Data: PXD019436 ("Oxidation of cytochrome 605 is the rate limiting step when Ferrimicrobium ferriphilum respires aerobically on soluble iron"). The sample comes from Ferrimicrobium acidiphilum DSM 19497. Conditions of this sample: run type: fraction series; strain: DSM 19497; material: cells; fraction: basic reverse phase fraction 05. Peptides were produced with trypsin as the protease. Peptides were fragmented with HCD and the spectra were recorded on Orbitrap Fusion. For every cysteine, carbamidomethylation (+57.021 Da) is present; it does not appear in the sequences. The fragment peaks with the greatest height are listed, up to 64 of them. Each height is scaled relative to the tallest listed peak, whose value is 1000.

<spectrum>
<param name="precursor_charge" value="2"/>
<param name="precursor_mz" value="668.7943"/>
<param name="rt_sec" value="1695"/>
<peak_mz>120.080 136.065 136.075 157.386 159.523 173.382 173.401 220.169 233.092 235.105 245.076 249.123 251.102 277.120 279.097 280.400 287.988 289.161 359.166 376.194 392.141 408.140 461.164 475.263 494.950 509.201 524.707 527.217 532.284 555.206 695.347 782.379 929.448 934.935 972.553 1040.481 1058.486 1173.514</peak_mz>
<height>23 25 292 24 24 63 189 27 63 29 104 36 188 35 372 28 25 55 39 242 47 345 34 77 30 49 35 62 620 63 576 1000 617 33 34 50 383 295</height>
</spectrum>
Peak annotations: 120.080 = imm(F) | 136.075 = imm(Y) | 245.076 = DE internal | 249.123 = EF-CO internal | 251.102 = a2+ | 277.120 = EF internal | 279.097 = b2+ | 289.161 = y2+ | 359.166 = y3-NH3+ | 376.194 = y3+ | 408.140 = b3+ | 475.263 = y4+ | 527.217 = a4+ | 532.284 = y5+ | 555.206 = b4+ | 695.347 = y6+ | 782.379 = y7+ | 929.448 = y8+ | 1040.481 = y9-H2O+ | 1058.486 = y9+ | 1173.514 = y10+
Best candidate: YDEFSYGVSNR
Estimated probability: 99%
Could also be: nothing close
Monoisotopic mass: 1335.5731 Da
Mass error: +0.7 ppm
Bonds covered: 9 of 10
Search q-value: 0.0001
Source protein: Glutamine synthetase (glnII, A0A0D8FUH5)
Observed mass: 1335.574 Da
Order not fixed by the main ion series: N10-R11